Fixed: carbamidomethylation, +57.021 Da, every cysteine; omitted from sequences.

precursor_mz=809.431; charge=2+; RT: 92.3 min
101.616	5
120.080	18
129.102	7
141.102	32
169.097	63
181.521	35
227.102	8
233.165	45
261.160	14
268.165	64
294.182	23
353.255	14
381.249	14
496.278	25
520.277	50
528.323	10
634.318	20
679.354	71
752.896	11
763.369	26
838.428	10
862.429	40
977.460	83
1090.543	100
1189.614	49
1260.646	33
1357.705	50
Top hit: IFPAVLDVENPEFK
Assignment confidence: 0.99
Other candidates: -
Modifications: none
Elemental formula: C77H116N16O22
Intensity explained: 93%
Bonds covered: 11 of 13
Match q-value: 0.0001
Protein: magnesium-protoporphyrin IX monomethyl ester (oxidative) cyclase (KIW84_032779, A0A9D4XUV2)
Location: 325-338
What each peak is:
1090.543 → y9
977.460 → y8
679.354 → y12++
268.165 → int. PAV
169.097 → int. PA
520.277 → y4
1357.705 → y12
1189.614 → y10
233.165 → a2
862.429 → y7
1260.646 → y11
141.102 → int. PA-CO
763.369 → y6
496.278 → int. PAVLD
294.182 → y2
634.318 → y5
120.080 → immonium F
261.160 → b2
381.249 → int. PAVL
752.896 → y13++
528.323 → b5
227.102 → int. PE
129.102 → y1-H2O

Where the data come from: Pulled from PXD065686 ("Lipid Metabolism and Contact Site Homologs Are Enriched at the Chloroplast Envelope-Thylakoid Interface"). The sample material stems from Lathyrus oleraceus. Conditions of this sample: material: chloroplast membrane fraction; extract: sucrose gradient membrane fraction, in-gel tryptic digest. Enzymatic digestion was performed using trypsin. The peptides were measured on Orbitrap Eclipse.